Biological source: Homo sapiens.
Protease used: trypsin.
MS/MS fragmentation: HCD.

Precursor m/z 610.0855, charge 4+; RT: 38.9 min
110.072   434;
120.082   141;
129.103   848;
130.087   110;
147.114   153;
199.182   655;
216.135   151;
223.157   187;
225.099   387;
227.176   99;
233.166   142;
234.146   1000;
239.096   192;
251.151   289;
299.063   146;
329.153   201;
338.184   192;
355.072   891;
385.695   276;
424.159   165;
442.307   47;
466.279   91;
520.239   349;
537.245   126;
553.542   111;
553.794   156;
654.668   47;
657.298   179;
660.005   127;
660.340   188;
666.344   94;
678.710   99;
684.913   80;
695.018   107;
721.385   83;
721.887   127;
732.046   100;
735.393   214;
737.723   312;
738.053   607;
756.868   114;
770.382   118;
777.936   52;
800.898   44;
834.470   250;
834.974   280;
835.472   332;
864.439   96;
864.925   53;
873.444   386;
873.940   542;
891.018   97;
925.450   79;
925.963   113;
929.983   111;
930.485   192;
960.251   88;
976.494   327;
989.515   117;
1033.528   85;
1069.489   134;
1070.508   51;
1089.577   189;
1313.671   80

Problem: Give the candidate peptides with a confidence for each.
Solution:
1. LIKSHLPYRFLPSDLHNGDSK (prob. 99%)

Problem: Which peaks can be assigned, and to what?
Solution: {"147.114": "y1", "234.146": "y2", "520.239": "y5", "657.298": "y6", "329.153": "y6++", "770.382": "y7", "385.695": "y7++", "1069.489": "y10", "873.444": "y15++", "929.983": "y16++", "695.018": "y18+++", "737.723": "y19+++", "553.542": "y19++++", "227.176": "b2", "442.307": "b4", "684.913": "b11++", "834.470": "b14++", "891.018": "b15++", "735.393": "b19+++", "129.103": "y1-H2O", "130.087": "y1-NH3", "216.135": "y2-H2O", "864.439": "y15-H2O++", "864.925": "y15-NH3++", "989.515": "y17-H2O++", "1033.528": "y18-NH3++", "199.182": "a2", "223.157": "internal HL-CO", "225.099": "internal SH", "251.151": "internal HL", "338.184": "internal SHL", "424.159": "internal HNGD", "466.279": "internal IKSH", "110.072": "imm H", "120.082": "imm F", "553.794": "y19++++ isotope", "738.053": "y19+++ isotope", "834.974": "b14++ isotope", "835.472": "b14++ 2nd isotope", "873.940": "y15++ isotope", "930.485": "y16++ isotope"}